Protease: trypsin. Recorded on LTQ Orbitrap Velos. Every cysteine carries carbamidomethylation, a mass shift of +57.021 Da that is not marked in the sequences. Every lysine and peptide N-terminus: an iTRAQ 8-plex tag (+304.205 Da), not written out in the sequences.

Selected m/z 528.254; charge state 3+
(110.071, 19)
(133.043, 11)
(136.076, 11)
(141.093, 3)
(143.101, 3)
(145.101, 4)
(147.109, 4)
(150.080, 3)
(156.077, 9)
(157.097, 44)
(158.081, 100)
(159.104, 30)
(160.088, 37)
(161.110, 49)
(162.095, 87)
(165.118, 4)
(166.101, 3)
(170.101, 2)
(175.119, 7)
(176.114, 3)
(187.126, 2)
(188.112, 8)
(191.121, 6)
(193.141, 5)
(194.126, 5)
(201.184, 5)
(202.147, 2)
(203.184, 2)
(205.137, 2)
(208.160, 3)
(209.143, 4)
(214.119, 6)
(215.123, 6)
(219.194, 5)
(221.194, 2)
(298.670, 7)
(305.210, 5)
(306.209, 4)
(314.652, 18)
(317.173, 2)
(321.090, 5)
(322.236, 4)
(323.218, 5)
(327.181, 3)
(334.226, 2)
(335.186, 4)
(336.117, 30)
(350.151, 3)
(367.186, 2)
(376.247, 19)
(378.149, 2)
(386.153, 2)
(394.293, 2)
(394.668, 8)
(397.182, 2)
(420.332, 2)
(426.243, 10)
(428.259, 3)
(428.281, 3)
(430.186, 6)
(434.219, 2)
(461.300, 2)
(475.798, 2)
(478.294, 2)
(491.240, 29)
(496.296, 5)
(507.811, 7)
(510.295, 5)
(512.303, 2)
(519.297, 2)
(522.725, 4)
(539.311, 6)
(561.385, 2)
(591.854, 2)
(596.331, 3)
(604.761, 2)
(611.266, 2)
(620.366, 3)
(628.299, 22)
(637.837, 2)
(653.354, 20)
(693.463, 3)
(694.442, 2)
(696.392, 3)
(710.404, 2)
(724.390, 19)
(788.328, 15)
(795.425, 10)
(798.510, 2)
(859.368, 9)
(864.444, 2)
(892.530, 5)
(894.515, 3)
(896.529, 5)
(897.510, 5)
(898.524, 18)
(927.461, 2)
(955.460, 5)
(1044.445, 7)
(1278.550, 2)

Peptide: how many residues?
12 residues long.

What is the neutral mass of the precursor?
1581.740 Da, the result of (m/z minus 1.00728) times 3.

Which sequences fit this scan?
AYGGAACHGCVR, 0.99

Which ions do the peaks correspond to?
175.12 y1; 434.22 y3; 491.24 y4; 628.30 y5; 314.65 y5^2; 788.33 y6; 394.67 y6^2; 859.37 y7; 430.19 y7^2; 1044.45 y10; 522.73 y10^2; 376.25 b1; 539.31 b2; 596.33 b3; 653.35 b4; 724.39 b5; 795.43 b6; 955.46 b7; 611.27 y5-NH3; 386.15 y6-NH3^2; 696.39 a5; 927.46 a7; 110.07 imm. H; 133.04 imm. C(cam); 136.08 imm. Y; 305.21 intact tag

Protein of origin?
60S ribosomal protein L34 (PTTT1_LOCUS48742, A0A8J9SEQ3), residues 77 to 88.

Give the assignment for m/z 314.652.
m/z 314.652 is assigned as y5^2, that is, the last 5 residues (HGCVR), charge 2+.

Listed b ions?
b1, b2, b3, b4, b5, b6 and b7.

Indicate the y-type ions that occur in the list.
y1, y3, y4, y5, y6, y7 and y10.